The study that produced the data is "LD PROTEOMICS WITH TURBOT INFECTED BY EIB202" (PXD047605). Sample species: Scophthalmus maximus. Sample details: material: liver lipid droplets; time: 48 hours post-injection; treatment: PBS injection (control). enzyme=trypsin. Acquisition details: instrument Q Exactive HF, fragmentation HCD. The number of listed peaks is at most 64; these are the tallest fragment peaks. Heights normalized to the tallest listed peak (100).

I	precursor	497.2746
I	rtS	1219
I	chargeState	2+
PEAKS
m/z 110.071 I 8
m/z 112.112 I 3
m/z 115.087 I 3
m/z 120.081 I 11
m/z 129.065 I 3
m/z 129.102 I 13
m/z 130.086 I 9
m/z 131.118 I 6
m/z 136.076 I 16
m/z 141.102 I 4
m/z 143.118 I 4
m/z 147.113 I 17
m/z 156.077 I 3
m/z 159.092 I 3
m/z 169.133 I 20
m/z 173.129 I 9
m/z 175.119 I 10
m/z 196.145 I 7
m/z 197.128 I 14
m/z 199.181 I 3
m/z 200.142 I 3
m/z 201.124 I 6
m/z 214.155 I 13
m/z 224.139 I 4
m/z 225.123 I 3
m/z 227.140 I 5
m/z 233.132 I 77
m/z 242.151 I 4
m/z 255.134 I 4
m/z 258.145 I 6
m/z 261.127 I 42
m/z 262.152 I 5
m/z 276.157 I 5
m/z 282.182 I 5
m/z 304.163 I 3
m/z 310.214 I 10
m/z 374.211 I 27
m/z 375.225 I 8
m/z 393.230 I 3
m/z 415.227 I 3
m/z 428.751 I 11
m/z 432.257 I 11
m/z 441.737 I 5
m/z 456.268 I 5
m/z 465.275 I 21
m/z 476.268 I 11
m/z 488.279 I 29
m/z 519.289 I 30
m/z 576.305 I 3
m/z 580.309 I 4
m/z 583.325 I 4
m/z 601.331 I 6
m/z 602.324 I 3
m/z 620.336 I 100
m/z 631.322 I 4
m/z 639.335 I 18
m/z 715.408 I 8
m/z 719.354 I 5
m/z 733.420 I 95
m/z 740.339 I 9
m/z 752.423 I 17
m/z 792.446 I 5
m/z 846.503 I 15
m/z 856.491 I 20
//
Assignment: M[Oxidation]LLTSGISR
Assignment confidence: confident
Close rivals: none found
PTMs: oxidation on M1
Chemical formula: C41H76N12O14S
Precursor mass error: +2.2 ppm
Explained intensity: 58%
Cleavages seen: 7 of 8
Observed mass: 992.535 Da
Stretches of unproven order: G6-I7
Ions assigned:
173.129	internal IS-28
175.119	y1
197.128	b2-64
201.124	internal IS
233.132	a2
258.145	internal SGI
261.127	b2
262.152	y2
310.214	b3-64
374.211	b3
415.227	y4-17
432.257	y4
465.275	parent-64(2+)
519.289	y5
602.324	y6-18
620.336	y6
715.408	y7-18
733.420	y7
846.503	y8